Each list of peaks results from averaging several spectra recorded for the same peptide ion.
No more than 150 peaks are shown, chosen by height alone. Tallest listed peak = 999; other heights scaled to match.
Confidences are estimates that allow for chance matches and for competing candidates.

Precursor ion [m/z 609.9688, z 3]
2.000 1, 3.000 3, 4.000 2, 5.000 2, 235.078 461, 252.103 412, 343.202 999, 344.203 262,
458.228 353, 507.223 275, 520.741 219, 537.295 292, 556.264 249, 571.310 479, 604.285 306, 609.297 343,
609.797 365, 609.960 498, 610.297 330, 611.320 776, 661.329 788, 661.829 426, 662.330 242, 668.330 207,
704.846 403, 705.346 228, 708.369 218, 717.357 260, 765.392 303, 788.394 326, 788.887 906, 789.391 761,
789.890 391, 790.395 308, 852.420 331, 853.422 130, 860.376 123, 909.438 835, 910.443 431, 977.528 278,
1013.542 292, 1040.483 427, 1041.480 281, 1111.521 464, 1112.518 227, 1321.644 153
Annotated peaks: 235.078: b2-NH3; 252.103: b2; 343.202: y3; 344.203: y3 13C; 458.228: y4; 507.223: b5; 520.741: y10(2+); 537.295: internal-PASPLA; 556.264: y11(2+); 571.310: y5; 604.285: b6; 609.960: parent(3+); 610.297: parent(3+) 13C; 661.329: y13(2+); 661.829: y13(2+) 13C; 662.330: y13(2+) 13C2; 704.846: y14(2+); 705.346: y14(2+) 13C; 708.369: y6; 717.357: b7; 765.392: y7; 788.394: b8; 788.887: y16(2+); 789.391: y16(2+) 13C; 789.890: y16(2+) 13C2; 790.395: y16(2+) 13C3; 852.420: y8; 853.422: y8 13C; 909.438: y9; 910.443: y9 13C; 1040.483: y10; 1041.480: y10 13C; 1111.521: y11; 1112.518: y11 13C; 1321.644: y13
Best match: NHPASPLAMGSGHIDPAR
P(correct): 99%
Theoretical neutral mass: 1826.8846 Da
Order not shown by the fragments: N1-H2, P3-A4, P16-R18

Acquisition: This sample is of Zea mays origin. Fragmentation | CID.